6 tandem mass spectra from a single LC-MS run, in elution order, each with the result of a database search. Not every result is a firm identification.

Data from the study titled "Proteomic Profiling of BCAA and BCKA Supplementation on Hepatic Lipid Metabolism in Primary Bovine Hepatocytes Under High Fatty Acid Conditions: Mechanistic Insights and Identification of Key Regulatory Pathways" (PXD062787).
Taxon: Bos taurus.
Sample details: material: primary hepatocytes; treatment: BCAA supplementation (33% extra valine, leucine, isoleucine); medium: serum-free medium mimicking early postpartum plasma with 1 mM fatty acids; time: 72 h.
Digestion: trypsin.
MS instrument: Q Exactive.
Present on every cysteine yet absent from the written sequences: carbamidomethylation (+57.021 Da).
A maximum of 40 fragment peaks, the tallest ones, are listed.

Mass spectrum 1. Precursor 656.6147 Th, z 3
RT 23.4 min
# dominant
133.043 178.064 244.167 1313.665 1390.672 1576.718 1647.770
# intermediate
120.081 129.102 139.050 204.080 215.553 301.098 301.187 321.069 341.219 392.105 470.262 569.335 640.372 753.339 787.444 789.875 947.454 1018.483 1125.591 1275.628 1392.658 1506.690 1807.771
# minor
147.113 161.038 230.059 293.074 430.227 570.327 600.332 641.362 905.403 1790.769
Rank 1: CCSDYGTFCEAVKDKK (confidence 60%)
Peak annotations: 120.081 is Imm-F, 129.102 is y1-H2O, 133.043 is a1, 147.113 is y1, 293.074 is a2, 321.069 is b2, 1647.770 is y14, 1790.769 is y15-NH3, 1807.771 is y15

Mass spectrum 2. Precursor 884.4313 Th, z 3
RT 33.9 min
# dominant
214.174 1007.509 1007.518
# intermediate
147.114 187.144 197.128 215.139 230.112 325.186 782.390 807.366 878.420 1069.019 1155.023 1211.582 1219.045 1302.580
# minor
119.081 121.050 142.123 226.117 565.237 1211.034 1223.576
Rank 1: ITQGDSEGRLEIETDPQTNTGYVK (confidence 90%)
Peak annotations: 147.114 is y1, 187.144 is a2, 197.128 is b2-H2O, 215.139 is b2, 325.186 is b3-H2O, 782.390 is y7, 878.420 is precursor-H2O+++, 1007.518 is y9, 1069.019 is y19++, 1223.576 is y11

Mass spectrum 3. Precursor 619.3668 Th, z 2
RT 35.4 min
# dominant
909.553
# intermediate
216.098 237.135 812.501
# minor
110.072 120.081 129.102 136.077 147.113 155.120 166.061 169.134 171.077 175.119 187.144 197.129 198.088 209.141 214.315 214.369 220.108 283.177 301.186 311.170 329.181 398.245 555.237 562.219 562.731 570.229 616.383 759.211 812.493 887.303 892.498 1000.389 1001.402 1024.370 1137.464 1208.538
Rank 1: AGSLPPVTLQVR (confidence 90%)
Peak annotations: 169.134 is internal PV-CO, 175.119 is y1, 197.129 is internal PV, 198.088 is b3-H2O, 216.098 is b3, 301.186 is a4, 311.170 is b4-H2O, 329.181 is b4, 398.245 is y7-NH3++, 616.383 is y5, 812.501 is y7, 909.553 is y8

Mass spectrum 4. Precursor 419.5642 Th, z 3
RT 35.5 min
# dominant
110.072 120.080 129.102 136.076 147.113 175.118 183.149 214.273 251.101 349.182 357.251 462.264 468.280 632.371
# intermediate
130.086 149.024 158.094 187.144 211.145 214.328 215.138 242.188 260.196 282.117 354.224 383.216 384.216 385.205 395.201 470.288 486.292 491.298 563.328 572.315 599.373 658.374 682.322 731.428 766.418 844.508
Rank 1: MGSHLVGIISSR (confidence 99%)
Peak annotations: 110.072 is Imm-H, 158.094 is y1-NH3, 175.118 is y1, 282.117 is internal GSH, 349.182 is y3, 395.201 is internal GSHL, 462.264 is y4, 491.298 is y9++, 563.328 is y11++, 632.371 is y6, 682.322 is b7, 731.428 is y7
Apparently also in the isolation window: LKDISTLEPLK [z=3] - 147.113 is y1, 260.196 is y2, 357.251 is y3, 486.292 is y4, 599.373 is y5, 658.374 is b6

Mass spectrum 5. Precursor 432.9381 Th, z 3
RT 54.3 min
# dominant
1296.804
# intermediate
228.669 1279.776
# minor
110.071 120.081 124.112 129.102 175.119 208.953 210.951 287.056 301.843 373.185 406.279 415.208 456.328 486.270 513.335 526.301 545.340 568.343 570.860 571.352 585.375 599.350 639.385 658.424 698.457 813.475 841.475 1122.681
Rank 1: TRDLLPSLLLR (confidence 90%)
Peak annotations: 175.119 is y1, 373.185 is b3, 406.279 is y7++, 486.270 is b4, 599.350 is b5, 698.457 is y6, 1122.681 is b10, 1296.804 is precursor

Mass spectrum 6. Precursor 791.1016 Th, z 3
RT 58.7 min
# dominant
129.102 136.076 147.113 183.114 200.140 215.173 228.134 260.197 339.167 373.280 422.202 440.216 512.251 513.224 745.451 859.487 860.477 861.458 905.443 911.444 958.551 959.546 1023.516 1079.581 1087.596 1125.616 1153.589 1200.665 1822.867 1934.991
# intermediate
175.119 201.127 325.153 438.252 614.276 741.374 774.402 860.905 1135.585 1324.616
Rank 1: QVGNMTKPTTIIEVNGDTVIIK (confidence 90%)
Peak annotations: 129.102 is y1-H2O, 147.113 is y1, 200.140 is a2, 228.134 is b2, 260.197 is y2, 373.280 is y3, 741.374 is b7-H2O, 745.451 is y7, 859.487 is y8, 958.551 is y9, 1087.596 is y10, 1153.589 is b11-H2O